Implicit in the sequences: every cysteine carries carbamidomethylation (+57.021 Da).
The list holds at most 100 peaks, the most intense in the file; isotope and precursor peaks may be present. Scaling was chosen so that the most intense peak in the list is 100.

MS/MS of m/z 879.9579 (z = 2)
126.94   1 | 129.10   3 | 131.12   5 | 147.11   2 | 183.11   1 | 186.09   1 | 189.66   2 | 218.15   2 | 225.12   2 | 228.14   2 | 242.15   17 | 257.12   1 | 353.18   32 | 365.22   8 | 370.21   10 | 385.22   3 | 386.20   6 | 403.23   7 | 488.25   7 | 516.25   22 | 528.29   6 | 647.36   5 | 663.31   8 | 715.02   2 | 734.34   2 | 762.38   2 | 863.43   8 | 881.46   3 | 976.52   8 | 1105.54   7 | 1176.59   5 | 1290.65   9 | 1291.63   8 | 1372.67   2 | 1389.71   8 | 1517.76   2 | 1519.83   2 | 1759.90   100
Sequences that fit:
1) LQQVNAEITDMIQQK (prob. 99%)
Mods: none; Intensity explained: 44%; Backbone bonds with an ion: 11 of 14; Protein match: Protein UXT homolog (LOC113498754, A0A7E5W262); Residues: 32-46; Observed mass: 1757.901 Da; Residues the ladder does not order: L1-Q2, M11-I12
Annotated peaks: y1-H2O (129.10), y1 (147.11), int(NA) (186.09), b2-NH3 (225.12), int(QV) (228.14), b2 (242.15), int(QQ) (257.12), b3-NH3 (353.18), b3 (370.21), y3-H2O (385.22), y3-NH3 (386.20), y3 (403.23), y5 (647.36), y6 (762.38), y7 (863.43), y8 (976.52), y9 (1105.54), y10 (1176.59), y11 (1290.65), y12-NH3 (1372.67), y12 (1389.71), y13 (1517.76)

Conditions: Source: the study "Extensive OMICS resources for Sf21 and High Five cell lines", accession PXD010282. The study's record names Spodoptera frugiperda and Trichoplusia ni. The sample: strain: High Five; material: cells; extract: tryptic peptides, high pH reversed-phase prefractionated; method: MaxQuant Andromeda peak list, HCD FTMS. Proteins were digested with trypsin. Peaks come from MaxQuant's processed lists, in which most multiply charged fragments are given as 1+.